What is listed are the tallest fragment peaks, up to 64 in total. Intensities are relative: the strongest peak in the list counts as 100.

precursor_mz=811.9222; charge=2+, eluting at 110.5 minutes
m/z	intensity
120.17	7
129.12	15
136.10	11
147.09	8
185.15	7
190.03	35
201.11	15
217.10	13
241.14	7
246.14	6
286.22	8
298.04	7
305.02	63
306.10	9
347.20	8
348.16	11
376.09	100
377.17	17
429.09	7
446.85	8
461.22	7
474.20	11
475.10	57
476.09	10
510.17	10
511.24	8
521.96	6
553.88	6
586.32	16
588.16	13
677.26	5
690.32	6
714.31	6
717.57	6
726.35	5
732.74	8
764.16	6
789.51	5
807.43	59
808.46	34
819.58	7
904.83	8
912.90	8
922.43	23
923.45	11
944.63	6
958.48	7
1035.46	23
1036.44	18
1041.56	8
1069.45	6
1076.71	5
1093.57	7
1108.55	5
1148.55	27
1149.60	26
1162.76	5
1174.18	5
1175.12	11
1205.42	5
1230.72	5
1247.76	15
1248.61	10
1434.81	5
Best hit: [Acetyl]-M[Oxidation]DAVLLDPSLYTVK (high, 99%)
PTMs: acetylation on the N-terminus and oxidation on M1
Calculated monoisotopic mass: 1621.8273 Da
Explained intensity: 67%
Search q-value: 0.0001
Observed mass: 1621.830 Da
Residues the ladder does not order: P8-L10
Peak labels: 129.12 (y(1)-H2O) | 136.10 (imm. Y) | 147.09 (y(1)) | 190.03 (b(1)) | 246.14 (y(2)) | 305.02 (b(2)) | 347.20 (y(3)) | 348.16 (a(3)) | 376.09 (b(3)) | 377.17 (b(3) iso1) | 475.10 (b(4)) | 476.09 (b(4) iso1) | 510.17 (y(4)) | 588.16 (b(5)) | 717.57 (y(13)^2) | 789.51 (y(7)-H2O) | 807.43 (y(7)) | 808.46 (y(7) iso1) | 922.43 (y(8)) | 923.45 (y(8) iso1) | 1035.46 (y(9)) | 1036.44 (y(9) iso1) | 1148.55 (y(10)) | 1230.72 (y(11)-NH3) | 1247.76 (y(11)) | 1248.61 (y(11) iso1)

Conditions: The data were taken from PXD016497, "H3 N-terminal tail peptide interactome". The sample originates from Xenopus laevis. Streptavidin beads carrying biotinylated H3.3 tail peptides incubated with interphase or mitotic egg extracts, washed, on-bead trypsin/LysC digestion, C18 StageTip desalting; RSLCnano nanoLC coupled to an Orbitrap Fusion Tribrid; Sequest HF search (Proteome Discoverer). Sample conditions: material: egg extract; extract: biotinylated H3.3 N-terminal tail peptide pull-down, streptavidin beads. enzyme=trypsin. The spectra were recorded with HCD fragmentation. Fragments were measured at unit resolution, so match them within 0.5 m/z.